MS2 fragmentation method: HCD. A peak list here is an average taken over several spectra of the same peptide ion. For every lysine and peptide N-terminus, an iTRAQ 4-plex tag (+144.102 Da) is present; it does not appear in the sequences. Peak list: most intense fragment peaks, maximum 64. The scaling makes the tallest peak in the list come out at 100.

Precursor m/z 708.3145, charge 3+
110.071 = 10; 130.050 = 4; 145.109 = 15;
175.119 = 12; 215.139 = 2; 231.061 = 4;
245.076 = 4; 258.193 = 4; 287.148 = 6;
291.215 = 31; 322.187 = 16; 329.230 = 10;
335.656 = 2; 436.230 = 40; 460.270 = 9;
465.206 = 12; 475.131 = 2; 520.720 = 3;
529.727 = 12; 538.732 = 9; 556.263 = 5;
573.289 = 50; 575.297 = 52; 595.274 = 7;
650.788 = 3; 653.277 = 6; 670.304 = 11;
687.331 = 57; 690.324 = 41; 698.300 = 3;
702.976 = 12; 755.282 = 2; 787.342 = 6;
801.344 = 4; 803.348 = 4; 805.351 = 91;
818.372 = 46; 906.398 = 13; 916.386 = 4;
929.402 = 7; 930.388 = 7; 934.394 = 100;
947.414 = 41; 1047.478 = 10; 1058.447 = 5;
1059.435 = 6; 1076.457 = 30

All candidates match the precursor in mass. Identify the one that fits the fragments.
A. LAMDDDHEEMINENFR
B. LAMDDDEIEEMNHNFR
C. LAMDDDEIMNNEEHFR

(B)
b and y ions with a match: 9 for A, 19 for B and 13 for C.

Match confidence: confident
Peak annotations: 110.071 H immonium, 145.109 cleaved tag, 175.119 y(1), 231.061 DD internal, 245.076 DE internal, 258.193 b(1), 287.148 y(4)++, 322.187 y(2), 329.230 b(2), 335.656 y(5)-NH3++, 436.230 y(3), 460.270 b(3), 465.206 y(7)-H2O++, 475.131 DDDE internal, 529.727 y(8)-H2O++, 538.732 y(8)++, 556.263 y(4)-NH3, 573.289 y(4), 575.297 b(4), 595.274 y(9)++, 650.788 y(10)-H2O++, 670.304 y(5)-NH3, 687.331 y(5), 690.324 b(5), 787.342 b(6)-H2O, 801.344 y(6)-NH3, 805.351 b(6), 818.372 y(6), 906.398 a(7), 916.386 b(7)-H2O, 929.402 y(7)-H2O, 930.388 y(7)-NH3, 934.394 b(7), 947.414 y(7), 1047.478 b(8), 1058.447 y(8)-H2O, 1059.435 y(8)-NH3, 1076.457 y(8)